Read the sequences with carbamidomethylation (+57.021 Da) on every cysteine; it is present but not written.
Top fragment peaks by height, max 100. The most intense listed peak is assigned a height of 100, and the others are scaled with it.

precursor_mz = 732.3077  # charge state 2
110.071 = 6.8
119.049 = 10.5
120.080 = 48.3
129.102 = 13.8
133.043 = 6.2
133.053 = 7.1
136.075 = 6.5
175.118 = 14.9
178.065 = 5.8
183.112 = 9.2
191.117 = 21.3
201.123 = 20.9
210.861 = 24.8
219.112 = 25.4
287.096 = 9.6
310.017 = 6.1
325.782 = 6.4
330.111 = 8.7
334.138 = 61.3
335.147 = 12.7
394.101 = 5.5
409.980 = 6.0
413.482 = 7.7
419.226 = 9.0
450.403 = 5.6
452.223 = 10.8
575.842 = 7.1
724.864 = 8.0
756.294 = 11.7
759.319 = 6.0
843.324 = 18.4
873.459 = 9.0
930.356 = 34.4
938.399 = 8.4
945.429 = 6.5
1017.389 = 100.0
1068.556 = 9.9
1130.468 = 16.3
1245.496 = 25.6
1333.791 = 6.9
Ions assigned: y_1 = 175.12 | y_2 = 335.15 | y_5 = 756.29 | y_6 = 843.32 | y_7 = 930.36 | y_8 = 1017.39 | y_9 = 1130.47 | y_10 = 1245.50 | b_2 = 219.11 | b_3 = 334.14 | a_2 = 191.12 | int. IS-H2O = 183.11 | int. IS = 201.12 | imm. F = 120.08 | imm. C(cam) = 133.04 | imm. Y = 136.08
Likeliest peptide: FADISSSYEECR
Certainty: secure, 99%
Alternative assignments: none
PTMs: only the fixed ones
Error: -1.8 ppm
Cleavages seen: 8 of 11
Protein match: Dipeptidyl peptidase 3 (LOC116306260, A0A6P8IXL7)
Protein positions: 510-521
Observed mass: 1462.601 Da
Order not fixed by the main ion series: F1-A2, Y8-E10

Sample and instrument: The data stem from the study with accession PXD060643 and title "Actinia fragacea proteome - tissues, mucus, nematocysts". Sample organism: Actinia fragacea. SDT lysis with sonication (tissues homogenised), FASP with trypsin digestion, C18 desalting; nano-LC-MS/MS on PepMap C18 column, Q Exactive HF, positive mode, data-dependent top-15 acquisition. Proteins were cut into peptides with trypsin. Tandem mass spectra were obtained on Q Exactive HF.